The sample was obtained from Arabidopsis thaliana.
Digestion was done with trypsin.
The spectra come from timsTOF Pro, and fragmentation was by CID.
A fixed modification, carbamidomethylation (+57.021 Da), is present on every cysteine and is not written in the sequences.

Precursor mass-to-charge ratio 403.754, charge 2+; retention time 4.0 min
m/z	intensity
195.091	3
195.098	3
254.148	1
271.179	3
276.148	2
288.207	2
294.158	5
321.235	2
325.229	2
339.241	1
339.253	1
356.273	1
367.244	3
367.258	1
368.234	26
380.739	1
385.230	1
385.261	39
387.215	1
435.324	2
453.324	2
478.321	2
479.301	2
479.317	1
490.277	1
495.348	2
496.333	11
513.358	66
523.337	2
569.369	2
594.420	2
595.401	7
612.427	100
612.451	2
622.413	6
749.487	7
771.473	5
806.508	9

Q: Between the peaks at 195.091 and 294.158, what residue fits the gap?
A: They sit 99.067 apart, and that matches valine (V) (residue mass 99.068).

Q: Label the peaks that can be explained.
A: 288.207: y(2) | 385.261: y(3) | 513.358: y(4) | 612.427: y(5) | 749.487: y(6) | 195.091: b(2) | 294.158: b(3) | 271.179: y(2)-NH3 | 368.234: y(3)-NH3 | 495.348: y(4)-H2O | 496.333: y(4)-NH3 | 595.401: y(5)-NH3 | 276.148: b(3)-H2O | 806.508: parent | 325.229: VKP internal | 339.241: KPI internal

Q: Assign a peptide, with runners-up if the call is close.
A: GHVKPIR, high

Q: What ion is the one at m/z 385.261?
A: The signal at m/z 385.261 corresponds to y(3), namely the last 3 residues (PIR), charge 1+.